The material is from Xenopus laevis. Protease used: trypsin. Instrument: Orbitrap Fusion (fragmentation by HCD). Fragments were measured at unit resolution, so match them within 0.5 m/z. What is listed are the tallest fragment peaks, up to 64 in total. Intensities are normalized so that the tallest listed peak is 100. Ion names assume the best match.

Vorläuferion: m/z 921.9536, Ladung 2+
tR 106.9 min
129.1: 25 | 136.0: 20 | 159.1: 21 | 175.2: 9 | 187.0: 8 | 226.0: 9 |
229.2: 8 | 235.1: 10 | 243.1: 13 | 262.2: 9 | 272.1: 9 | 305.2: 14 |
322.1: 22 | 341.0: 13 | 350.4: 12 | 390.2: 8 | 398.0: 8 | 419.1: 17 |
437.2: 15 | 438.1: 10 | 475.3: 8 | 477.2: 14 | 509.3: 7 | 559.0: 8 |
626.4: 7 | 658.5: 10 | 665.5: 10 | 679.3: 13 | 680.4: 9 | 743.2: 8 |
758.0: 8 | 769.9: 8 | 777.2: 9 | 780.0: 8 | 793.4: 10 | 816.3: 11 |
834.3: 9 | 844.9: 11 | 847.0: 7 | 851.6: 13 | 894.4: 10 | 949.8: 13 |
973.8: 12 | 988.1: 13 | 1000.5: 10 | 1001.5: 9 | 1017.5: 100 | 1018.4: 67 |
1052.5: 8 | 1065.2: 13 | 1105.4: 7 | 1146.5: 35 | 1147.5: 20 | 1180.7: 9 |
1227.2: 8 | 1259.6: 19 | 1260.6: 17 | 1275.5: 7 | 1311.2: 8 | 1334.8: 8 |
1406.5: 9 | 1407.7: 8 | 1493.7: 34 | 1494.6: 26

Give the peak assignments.
175.2  y1
475.3  y3
1017.5  y8
509.3  y8++
1146.5  y9
1259.6  y10
1406.5  y11
1493.7  y12
437.2  b3
272.1  y2-NH3
1000.5  y8-NH3
419.1  b3-H2O
322.1  a2
679.3  y5 or b5-H2O
136.0  imm. Y
1018.4  y8 isotope
1260.6  y10 isotope
1407.7  y11 isotope
1494.6  y12 isotope

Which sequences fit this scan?
WYSFLEPQLGFWNR (secure)

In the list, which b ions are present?
b3.

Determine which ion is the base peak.
The ion observed at m/z 1017.5 is y8. It represents the last 8 residues (PQLGFWNR), charge 1+.

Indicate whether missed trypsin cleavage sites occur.
No.